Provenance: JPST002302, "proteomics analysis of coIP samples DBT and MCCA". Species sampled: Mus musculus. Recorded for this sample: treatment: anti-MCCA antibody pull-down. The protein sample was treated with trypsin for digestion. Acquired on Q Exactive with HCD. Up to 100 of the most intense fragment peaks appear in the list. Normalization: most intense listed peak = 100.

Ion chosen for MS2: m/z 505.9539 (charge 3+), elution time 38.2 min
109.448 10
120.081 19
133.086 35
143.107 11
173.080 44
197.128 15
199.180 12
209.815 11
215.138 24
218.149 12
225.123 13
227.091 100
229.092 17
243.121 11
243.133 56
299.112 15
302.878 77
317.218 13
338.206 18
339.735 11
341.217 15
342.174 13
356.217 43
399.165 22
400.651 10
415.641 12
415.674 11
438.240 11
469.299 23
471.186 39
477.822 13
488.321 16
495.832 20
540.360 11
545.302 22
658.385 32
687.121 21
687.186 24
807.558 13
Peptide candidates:
1) (ac)-TVLIM(ox)ELINNVAK, probable, 90%
Calculated mass: 1514.8378 Da
Bond coverage: 7 of 12
Protein's organism: Mus musculus
Measured neutral mass: 1514.840 Da
Peak assignments: 218.149 is y2 +AK, 317.218 is y3 +V, 545.302 is y5 +NN, 658.385 is y6 +I, 243.133 is b2 +(ac)-TV, 356.217 is b3 +L, 469.299 is b4 +I, 225.123 is b2-H2O, 338.206 is b3-H2O, 215.138 is a2, 341.217 is LIN internal, 342.174 is INN internal